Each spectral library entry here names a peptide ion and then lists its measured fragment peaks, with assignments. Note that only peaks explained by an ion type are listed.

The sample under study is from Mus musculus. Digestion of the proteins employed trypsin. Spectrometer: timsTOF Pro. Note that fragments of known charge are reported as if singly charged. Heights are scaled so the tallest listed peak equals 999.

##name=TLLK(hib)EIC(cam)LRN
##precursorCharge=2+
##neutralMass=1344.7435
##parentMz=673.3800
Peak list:
moz = 215.139; int = 41; ann = b2
moz = 289.161; int = 21; ann = y2
moz = 509.772; int = 46; ann = y7++
moz = 514.363; int = 22; ann = a4
moz = 542.356; int = 54; ann = b4
moz = 562.279; int = 97; ann = y4
moz = 671.399; int = 59; ann = b5
moz = 766.474; int = 22; ann = b6-H2O
moz = 784.485; int = 39; ann = b6
moz = 804.405; int = 214; ann = y6
moz = 1018.541; int = 181; ann = y7
moz = 1131.620; int = 24; ann = y8
moz = 1213.708; int = 47; ann = b9
moz = 1345.761; int = 999; ann = prec
$$$$
Conf.: 90%

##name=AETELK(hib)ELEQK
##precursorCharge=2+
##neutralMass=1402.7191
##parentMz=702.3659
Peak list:
moz = 404.212; int = 113; ann = y3
moz = 413.159; int = 79; ann = b4-H2O
moz = 431.172; int = 60; ann = b4
moz = 487.279; int = 90; ann = y7++
moz = 516.260; int = 79; ann = a5
moz = 517.294; int = 124; ann = y4
moz = 544.265; int = 135; ann = b5
moz = 558.312; int = 45; ann = int(TELK(hib))
moz = 628.327; int = 107; ann = y5-H2O
moz = 646.339; int = 589; ann = y5
moz = 666.851; int = 61; ann = y10++
moz = 758.394; int = 146; ann = b6
moz = 860.466; int = 700; ann = y6
moz = 887.430; int = 133; ann = b7
moz = 973.555; int = 474; ann = y7
moz = 1000.512; int = 50; ann = b8
moz = 1102.603; int = 153; ann = y8
moz = 1185.635; int = 110; ann = y9-H2O
moz = 1203.647; int = 999; ann = y9
$$$$
Conf.: 90%